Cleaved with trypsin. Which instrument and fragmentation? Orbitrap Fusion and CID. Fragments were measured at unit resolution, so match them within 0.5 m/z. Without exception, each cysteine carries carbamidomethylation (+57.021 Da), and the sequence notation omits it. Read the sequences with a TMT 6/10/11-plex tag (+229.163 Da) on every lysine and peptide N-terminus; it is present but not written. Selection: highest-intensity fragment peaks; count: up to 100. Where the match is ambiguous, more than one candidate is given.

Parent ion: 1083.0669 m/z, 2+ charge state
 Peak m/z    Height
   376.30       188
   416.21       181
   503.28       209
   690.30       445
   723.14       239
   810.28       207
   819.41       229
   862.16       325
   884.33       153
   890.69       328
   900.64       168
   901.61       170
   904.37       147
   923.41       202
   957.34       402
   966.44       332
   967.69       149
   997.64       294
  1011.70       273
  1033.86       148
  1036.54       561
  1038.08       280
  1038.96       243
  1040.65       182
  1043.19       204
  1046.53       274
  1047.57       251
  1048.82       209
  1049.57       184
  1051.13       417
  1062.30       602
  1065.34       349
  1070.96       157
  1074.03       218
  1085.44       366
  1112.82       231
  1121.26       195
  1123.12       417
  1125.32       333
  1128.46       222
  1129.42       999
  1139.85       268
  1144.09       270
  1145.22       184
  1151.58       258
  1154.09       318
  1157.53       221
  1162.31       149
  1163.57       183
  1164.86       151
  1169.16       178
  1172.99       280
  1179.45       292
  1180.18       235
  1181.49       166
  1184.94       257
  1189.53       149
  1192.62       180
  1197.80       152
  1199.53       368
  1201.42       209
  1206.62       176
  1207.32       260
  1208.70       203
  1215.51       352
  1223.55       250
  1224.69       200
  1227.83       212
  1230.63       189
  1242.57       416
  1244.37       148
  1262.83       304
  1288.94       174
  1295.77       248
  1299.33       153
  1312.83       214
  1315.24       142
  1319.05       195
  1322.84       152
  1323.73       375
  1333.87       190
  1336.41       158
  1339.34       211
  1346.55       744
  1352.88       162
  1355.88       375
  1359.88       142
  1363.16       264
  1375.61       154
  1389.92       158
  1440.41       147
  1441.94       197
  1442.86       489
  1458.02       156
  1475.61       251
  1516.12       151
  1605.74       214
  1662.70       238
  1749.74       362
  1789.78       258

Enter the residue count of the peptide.
It has 14 residues.

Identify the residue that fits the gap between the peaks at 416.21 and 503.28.
The difference is 87.07, which corresponds to serine (S), residue mass 87.03.

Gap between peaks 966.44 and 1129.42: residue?
A difference of 162.98 is observed; it matches tyrosine (Y), residue mass 163.06.

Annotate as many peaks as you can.
m/z 376.30: y(1)+
m/z 690.30: y(4)+
m/z 819.41: y(5)+
m/z 966.44: y(6)+
m/z 1129.42: y(7)+
m/z 1242.57: y(8)+
m/z 1355.88: y(9)+
m/z 1442.86: y(10)+
m/z 1605.74: y(11)+
m/z 1662.70: y(12)+
m/z 1749.74: y(13)+
m/z 416.21: b(1)+
m/z 503.28: b(2)+
m/z 723.14: b(4)+
m/z 810.28: b(5)+
m/z 923.41: b(6)+
m/z 1036.54: b(7)+
m/z 1199.53: b(8)+
m/z 1346.55: b(9)+
m/z 1475.61: b(10)+
m/z 1789.78: b(13)+
m/z 1181.49: b(8)-H2O+
m/z 1074.03: prec-H2O++

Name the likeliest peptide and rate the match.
{"WSGYSLLYFEGQEK": "high"}

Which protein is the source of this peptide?
Collagen alpha-2(IV) chain (COL4A2, P08572), residues 1512 to 1525.